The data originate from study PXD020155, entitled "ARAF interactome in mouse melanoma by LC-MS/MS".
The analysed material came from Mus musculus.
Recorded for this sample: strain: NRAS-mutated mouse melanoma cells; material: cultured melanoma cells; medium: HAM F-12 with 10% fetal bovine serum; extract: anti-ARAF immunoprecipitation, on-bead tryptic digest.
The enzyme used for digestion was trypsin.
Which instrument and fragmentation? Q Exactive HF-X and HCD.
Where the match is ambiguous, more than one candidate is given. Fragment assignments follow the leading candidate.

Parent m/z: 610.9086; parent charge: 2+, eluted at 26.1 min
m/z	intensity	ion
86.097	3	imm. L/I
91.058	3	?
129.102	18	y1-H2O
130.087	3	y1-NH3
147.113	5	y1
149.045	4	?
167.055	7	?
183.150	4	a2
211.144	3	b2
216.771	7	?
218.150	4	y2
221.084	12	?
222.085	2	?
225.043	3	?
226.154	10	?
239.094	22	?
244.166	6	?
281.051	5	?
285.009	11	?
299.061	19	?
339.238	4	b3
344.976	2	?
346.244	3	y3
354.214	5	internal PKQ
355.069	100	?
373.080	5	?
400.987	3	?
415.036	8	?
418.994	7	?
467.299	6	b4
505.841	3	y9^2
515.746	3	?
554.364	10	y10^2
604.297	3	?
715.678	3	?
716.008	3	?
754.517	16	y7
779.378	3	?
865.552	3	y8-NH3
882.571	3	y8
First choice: LPKQPVIVKAK
Estimated confidence: secure
Molecular formula: C58H105N15O13 | Monoisotopic mass: 1219.8016 Da | Error: +0.8 ppm | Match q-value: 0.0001